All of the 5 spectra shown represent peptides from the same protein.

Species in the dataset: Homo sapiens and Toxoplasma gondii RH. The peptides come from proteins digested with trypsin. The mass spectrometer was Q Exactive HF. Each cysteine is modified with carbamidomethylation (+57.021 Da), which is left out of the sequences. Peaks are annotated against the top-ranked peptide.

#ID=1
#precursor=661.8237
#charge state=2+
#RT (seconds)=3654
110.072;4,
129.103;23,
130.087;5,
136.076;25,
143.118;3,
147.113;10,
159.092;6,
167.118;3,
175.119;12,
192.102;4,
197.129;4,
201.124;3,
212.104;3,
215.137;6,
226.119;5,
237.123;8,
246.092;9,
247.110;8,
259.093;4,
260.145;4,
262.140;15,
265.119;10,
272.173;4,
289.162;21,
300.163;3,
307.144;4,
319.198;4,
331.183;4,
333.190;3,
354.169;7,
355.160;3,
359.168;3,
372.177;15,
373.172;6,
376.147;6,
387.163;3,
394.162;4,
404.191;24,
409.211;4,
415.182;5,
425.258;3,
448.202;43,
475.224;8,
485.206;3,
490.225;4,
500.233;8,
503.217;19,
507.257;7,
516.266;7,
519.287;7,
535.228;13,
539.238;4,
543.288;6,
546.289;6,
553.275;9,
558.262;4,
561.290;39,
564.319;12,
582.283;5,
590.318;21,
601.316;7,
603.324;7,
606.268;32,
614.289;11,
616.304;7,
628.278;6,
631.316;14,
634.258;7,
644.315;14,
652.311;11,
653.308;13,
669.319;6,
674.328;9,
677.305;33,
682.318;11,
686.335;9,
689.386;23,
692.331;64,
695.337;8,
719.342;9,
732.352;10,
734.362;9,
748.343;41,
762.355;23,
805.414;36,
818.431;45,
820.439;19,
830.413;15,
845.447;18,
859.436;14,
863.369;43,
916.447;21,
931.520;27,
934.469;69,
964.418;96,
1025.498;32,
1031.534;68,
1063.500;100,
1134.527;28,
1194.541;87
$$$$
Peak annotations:
1063.500 → y9
1194.541 → y10
692.331 → y6
448.202 → y4
561.290 → y5
805.414 → y7
762.355 → b6
129.103 → y1-H2O
916.447 → y8-H2O
503.217 → int. MEEI
262.140 → y2
372.177 → int. EEI
631.316 → b5
653.308 → precursor-NH3++
614.289 → b5-NH3
147.113 → y1
734.362 → a6
354.169 → int. EEI-H2O
373.172 → y3-H2O
130.087 → y1-NH3
415.182 → int. IGED
260.145 → b2
Matches:
* KMEEIMIGEDK: 99%

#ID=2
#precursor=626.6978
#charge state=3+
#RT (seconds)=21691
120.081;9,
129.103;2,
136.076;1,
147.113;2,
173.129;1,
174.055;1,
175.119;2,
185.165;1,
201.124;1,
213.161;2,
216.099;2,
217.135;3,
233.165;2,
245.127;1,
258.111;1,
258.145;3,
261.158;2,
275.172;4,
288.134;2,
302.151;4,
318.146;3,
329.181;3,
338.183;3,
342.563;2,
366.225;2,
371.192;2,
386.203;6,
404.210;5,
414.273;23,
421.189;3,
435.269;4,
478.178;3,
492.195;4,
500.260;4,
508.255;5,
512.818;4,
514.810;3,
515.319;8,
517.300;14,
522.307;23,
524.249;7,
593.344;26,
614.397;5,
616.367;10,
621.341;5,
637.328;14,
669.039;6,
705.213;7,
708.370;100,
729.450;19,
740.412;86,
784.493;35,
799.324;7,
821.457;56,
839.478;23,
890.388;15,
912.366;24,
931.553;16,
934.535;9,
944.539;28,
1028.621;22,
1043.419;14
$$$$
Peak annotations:
708.370 → b7
821.457 → b8
944.539 → y8
839.478 → y15++
729.450 → y6
517.300 → y4
637.328 → b6
616.367 → y5
934.535 → b9
524.249 → b5
386.203 → y3-H2O
404.210 → y3
275.172 → y2
258.145 → y2-NH3
329.181 → int. LSQ
338.183 → b3
371.192 → int. LEQ
216.099 → int. SQ
129.103 → y1-H2O
147.113 → y1
213.161 → int. LV
201.124 → b2
258.111 → int. EQ
173.129 → a2
185.165 → int. LV-CO
Matches:
* SLHDALAILSQLVLEQK: 99%

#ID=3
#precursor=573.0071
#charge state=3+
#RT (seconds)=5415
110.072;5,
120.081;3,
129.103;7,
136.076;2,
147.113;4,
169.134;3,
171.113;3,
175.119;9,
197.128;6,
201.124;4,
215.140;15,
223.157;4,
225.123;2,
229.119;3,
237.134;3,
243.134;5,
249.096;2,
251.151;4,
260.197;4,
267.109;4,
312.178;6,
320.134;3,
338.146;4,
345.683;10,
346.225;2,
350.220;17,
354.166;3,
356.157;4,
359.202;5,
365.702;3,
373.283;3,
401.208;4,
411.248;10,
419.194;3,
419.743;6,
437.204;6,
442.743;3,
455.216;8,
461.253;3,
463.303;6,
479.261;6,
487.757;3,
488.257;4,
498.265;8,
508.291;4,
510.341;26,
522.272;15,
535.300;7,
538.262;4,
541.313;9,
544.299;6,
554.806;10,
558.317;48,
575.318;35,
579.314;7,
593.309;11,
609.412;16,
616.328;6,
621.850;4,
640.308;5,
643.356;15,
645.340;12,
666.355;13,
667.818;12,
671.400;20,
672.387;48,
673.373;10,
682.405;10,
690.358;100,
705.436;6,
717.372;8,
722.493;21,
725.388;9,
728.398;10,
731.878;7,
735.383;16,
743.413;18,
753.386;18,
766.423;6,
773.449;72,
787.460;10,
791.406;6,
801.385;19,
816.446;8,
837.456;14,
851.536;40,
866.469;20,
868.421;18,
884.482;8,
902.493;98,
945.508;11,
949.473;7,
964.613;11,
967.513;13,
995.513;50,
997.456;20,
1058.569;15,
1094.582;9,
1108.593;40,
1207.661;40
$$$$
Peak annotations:
995.513 → b9
851.536 → y7
1108.593 → b10
1207.661 → b11
510.341 → y4
722.493 → y6
866.469 → b8
753.386 → b7
350.220 → int. LVH
735.383 → b7-H2O
609.412 → y5
666.355 → b6
964.613 → y8
554.806 → b10++
498.265 → b9++
129.103 → y1-H2O
579.314 → b5
479.261 → int. ELVH
463.303 → int. LVHI
110.072 → imm. H
338.146 → int. EHA
508.291 → b4
260.197 → y2
147.113 → y1
373.283 → y3
320.134 → int. EHA-H2O
Matches:
* LKEHASSLELVHIIK: 99%

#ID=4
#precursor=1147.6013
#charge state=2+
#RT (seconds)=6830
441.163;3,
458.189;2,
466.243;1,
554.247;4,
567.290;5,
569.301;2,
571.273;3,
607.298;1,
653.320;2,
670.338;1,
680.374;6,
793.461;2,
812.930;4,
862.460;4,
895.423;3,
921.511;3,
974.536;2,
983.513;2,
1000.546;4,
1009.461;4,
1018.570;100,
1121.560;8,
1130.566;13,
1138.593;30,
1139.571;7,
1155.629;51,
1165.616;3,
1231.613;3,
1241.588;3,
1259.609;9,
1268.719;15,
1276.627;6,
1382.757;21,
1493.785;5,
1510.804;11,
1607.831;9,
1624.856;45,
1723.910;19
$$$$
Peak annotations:
1018.570 → y9
1155.629 → y10
1624.856 → y14
1138.593 → precursor-H2O++
1382.757 → y12
1723.910 → y15
1268.719 → y11
1510.804 → y13
1259.609 → b11-NH3
1607.831 → y14-NH3
1121.560 → b10-H2O
1139.571 → b10
1276.627 → b11
680.374 → y6
567.290 → y5
1493.785 → y13-NH3
862.460 → y15++
554.247 → b5-NH3
1009.461 → b9-NH3
812.930 → y14++
1000.546 → y9-H2O
441.163 → b4-NH3
895.423 → b8-NH3
921.511 → y8
571.273 → b5
653.320 → b6-NH3
458.189 → b4
793.461 → y7
974.536 → y17-H2O++
466.243 → y4
670.338 → b6
Matches:
* QAEELVNQNIHPQIITAGYR: 99%

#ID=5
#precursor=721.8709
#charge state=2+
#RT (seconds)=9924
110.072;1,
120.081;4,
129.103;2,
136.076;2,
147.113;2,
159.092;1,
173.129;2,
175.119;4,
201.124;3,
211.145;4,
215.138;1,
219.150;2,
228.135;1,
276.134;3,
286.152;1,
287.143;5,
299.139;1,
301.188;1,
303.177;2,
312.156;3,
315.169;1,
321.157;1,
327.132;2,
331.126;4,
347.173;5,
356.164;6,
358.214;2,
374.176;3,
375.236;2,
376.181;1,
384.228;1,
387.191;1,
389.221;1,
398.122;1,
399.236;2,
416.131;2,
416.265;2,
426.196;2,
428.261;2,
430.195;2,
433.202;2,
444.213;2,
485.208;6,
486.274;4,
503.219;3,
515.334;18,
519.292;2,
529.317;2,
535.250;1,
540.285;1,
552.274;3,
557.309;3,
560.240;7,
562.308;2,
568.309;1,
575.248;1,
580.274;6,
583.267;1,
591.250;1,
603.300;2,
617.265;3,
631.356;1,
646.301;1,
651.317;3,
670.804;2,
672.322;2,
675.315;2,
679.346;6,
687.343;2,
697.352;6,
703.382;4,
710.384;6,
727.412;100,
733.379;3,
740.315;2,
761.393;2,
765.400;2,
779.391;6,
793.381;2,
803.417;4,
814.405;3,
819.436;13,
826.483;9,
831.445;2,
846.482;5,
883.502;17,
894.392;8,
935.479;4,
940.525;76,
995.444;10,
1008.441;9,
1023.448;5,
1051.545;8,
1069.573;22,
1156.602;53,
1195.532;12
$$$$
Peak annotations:
727.412 → y6
940.525 → y9
1156.602 → y11
1069.573 → y10
515.334 → y4
883.502 → y8
826.483 → y7
560.240 → b5
356.164 → b3-H2O
710.384 → y6-NH3
485.208 → b4-H2O
287.143 → b2
175.119 → y1
331.126 → int. SEGG
312.156 → int. VPD
374.176 → b3
503.219 → b4
617.265 → b6
201.124 → int. IS
173.129 → int. IS-CO
303.177 → y2
399.236 → y3-NH3
416.265 → y3
387.191 → int. ISEG
286.152 → y2-NH3
Matches:
* (ac)-MISEGGVPDVLQR: 99%

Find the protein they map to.
CCT-beta (BN1205_103530, A0A125YLE5, Toxoplasma gondii).

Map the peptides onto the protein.
MISEGGVPDVLQR (1-13), QAEELVNQNIHPQIITAGYR (116-135), LKEHASSLELVHIIK (192-206), KMEEIMIGEDK (351-361), SLHDALAILSQLVLEQK (392-408).

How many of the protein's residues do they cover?
Sequence coverage: 76/568 residues, 13%.